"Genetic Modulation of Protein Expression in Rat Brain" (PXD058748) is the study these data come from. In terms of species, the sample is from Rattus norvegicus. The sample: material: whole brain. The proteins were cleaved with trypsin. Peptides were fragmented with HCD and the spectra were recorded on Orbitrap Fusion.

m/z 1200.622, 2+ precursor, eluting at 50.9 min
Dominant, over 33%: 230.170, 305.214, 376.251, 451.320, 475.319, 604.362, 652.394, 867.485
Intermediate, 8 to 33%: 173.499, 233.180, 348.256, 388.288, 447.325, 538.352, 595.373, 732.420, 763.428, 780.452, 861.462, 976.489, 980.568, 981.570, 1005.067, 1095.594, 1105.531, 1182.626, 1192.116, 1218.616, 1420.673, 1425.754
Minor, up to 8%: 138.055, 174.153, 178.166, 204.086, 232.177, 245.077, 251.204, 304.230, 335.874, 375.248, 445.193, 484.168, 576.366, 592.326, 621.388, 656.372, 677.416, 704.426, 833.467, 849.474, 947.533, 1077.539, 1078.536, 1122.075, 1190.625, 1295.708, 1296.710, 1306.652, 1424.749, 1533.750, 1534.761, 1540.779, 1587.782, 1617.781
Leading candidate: [TMTpro]-AVEQEDELSDISQGGSK[TMTpro] (99%)
Molecular formula: C88[13C]14H168N22[15N]4O39
Calculated mass: 2399.2313 Da
Share of listed intensity explained: 80%
Backbone bonds with an ion: 16 of 16
Protein match: C-Jun-amino-terminal kinase-interacting protein 4 (Spag9, A0A0G2K6E8)
Measured neutral mass: 2399.229 Da
Peak labels:
- 245.077: int ED
- 305.214: tag ion
- 348.256: a1
- 376.251: b1
- 445.193: int DELS
- 447.325: a2
- 451.320: y1
- 475.319: b2
- 538.352: y2
- 576.366: a3
- 595.373: y3
- 604.362: b3
- 652.394: y4
- 704.426: a4
- 732.420: b4
- 763.428: y5-17
- 780.452: y5
- 833.467: a5
- 849.474: y6-18
- 861.462: b5
- 867.485: y6
- 976.489: b6
- 980.568: y7
- 981.570: y7 iso1
- 1077.539: a7
- 1078.536: a7 iso1
- 1095.594: y8
- 1105.531: b7
- 1182.626: y9
- 1190.625: a8
- 1192.116: p-17^2+
- 1218.616: b8
- 1295.708: y10
- 1296.710: y10 iso1
- 1420.673: b10
- 1424.749: y11
- 1425.754: y11 iso1
- 1533.750: b11
- 1534.761: b11 iso1